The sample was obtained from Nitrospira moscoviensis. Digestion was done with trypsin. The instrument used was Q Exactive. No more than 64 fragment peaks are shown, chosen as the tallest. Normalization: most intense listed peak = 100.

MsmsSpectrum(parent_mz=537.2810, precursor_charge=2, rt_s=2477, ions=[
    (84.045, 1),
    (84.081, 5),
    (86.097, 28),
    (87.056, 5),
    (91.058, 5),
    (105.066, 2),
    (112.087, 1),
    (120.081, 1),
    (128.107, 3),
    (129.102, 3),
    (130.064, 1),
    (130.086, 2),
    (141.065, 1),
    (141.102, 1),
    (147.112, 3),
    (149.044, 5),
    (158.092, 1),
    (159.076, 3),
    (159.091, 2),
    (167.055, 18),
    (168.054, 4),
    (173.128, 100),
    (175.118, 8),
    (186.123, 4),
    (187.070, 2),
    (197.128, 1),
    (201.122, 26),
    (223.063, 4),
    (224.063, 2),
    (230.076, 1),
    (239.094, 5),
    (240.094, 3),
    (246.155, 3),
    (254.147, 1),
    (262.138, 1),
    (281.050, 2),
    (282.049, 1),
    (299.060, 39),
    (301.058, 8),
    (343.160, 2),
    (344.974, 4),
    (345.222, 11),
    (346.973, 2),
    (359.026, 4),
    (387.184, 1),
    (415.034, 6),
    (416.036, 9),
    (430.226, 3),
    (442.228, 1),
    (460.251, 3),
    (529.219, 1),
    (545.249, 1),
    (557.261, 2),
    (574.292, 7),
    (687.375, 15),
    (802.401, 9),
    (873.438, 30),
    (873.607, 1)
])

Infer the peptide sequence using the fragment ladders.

A neutral mass of 1072.547 Da follows from the precursor at m/z 537.2810 with charge 2+.

Here is the y series, read from the C-terminus and starting from water plus a proton (19.018):
y1 175.118: +156.100 = R
y2 246.155: +71.037 = A
y3 345.222: +99.067 = V
y4 460.251: +115.029 = D
y5 574.292: +114.041 = N
y6 687.375: +113.083 = L/I
y7 802.401: +115.026 = D
y8 873.438: +71.037 = A
Last y ion to whole peptide (MH+): 200.12 = maybe L/I + S, or T + V; order not shown

b ions read from the N-terminal end; the starting point is a proton (1.007):
b2 201.122: +200.115 = maybe L/I + S, or T + V; order not shown
b(n) 387.184: +186.062 = maybe W, or A + D, or E + G; order not shown

Putting the steps together: [gap 200.115]ADLNDVAR. This is not a full sequence. L is written for L/I.

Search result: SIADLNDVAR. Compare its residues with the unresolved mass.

SI weighs 200.116, for the gap of 200.115.
Total: 1072.551 Da calculated, 1072.547 Da from the precursor.

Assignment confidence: secure, 99%
Peak identities: immonium L/I at 86.097 | immonium N at 87.056 | immonium R-NH3 at 112.087 | y1-NH3 at 158.092 | internal AD-CO at 159.076 | a2 at 173.128 | y1 at 175.118 | internal AD at 187.070 | b2 at 201.122 | internal ND at 230.076 | y2 at 246.155 | b3-H2O at 254.147 | internal DLN at 343.160 | y3 at 345.222 | b4 at 387.184 | internal LNDV at 442.228 | y4 at 460.251 | y5-NH3 at 557.261 | y5 at 574.292 | y6 at 687.375 | y7 at 802.401 | y8 at 873.438